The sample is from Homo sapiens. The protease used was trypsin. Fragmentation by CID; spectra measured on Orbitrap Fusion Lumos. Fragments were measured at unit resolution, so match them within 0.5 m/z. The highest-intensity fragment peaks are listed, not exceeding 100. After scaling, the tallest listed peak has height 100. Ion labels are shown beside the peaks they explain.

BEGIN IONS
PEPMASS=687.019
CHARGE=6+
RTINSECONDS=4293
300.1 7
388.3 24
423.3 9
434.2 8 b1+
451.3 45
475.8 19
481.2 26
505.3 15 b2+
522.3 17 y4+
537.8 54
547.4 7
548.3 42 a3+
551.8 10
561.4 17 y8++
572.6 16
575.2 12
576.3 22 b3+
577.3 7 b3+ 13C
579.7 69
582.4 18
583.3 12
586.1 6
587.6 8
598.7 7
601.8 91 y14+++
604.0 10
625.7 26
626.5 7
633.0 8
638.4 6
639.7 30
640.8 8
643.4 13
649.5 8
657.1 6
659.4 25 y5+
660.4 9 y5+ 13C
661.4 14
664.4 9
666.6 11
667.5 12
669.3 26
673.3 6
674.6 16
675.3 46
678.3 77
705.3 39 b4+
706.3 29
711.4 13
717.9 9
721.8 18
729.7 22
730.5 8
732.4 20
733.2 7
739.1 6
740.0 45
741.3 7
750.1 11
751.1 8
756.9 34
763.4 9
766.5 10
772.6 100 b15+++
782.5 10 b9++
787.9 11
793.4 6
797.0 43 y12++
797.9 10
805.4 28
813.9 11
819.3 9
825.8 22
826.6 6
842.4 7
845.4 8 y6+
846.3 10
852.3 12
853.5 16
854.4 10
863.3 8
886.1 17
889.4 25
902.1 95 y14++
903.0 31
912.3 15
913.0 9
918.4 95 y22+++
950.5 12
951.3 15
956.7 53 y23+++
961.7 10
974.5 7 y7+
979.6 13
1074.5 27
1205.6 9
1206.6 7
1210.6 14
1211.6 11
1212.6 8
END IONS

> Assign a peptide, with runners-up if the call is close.
- [+304.2071]-EAAELK[+304.2071]DPTDHYHAQPLEDNLFEWHFTVR [99%]

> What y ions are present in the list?
y4, y5, y6, y7, y8, y12, y14, y22 and y23.

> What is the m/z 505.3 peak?
The ion observed at m/z 505.3 is b2+. It represents the first 2 residues (EA), charge 1+.

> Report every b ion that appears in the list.
b1, b2, b3, b4, b9 and b15.